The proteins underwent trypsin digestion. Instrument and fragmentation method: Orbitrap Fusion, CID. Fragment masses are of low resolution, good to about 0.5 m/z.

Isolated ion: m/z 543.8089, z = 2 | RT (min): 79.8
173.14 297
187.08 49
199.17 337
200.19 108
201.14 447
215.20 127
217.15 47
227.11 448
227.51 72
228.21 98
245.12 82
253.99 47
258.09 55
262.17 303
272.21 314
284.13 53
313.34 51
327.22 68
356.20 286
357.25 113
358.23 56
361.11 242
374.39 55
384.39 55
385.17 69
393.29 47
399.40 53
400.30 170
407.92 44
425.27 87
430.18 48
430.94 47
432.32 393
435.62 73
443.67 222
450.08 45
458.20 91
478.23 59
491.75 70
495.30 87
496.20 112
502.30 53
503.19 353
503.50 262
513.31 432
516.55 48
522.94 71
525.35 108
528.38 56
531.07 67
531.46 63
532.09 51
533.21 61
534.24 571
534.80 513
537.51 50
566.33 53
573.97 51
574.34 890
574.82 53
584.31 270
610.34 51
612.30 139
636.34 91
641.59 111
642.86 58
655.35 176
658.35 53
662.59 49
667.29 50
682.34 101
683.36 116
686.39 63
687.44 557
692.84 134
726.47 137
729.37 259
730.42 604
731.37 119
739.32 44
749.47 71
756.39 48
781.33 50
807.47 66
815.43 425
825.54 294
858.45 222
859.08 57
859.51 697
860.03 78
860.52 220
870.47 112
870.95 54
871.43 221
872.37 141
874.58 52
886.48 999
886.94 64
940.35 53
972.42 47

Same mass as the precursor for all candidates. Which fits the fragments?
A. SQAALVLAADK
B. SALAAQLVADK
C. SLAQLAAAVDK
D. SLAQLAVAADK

Which one? C, SLAQLAAAVDK. b and y ions with a match: 8 for A, 8 for B, 19 for C and 16 for D.

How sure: 0.99
Identified fragments: 173.14 -> a2 | 201.14 -> b2 | 245.12 -> y2-17 | 262.17 -> y2 | 272.21 -> b3 | 361.11 -> y3 | 400.30 -> b4 | 432.32 -> y4 | 443.67 -> y9^2 | 495.30 -> b5-18 | 496.20 -> b5-17 | 503.19 -> y5 | 513.31 -> b5 | 534.80 -> parent-18^2 | 566.33 -> b6-18 | 574.34 -> y6 | 584.31 -> b6 | 655.35 -> b7 | 687.44 -> y7 | 726.47 -> b8 | 807.47 -> b9-18 | 815.43 -> y8 | 825.54 -> b9 | 886.48 -> y9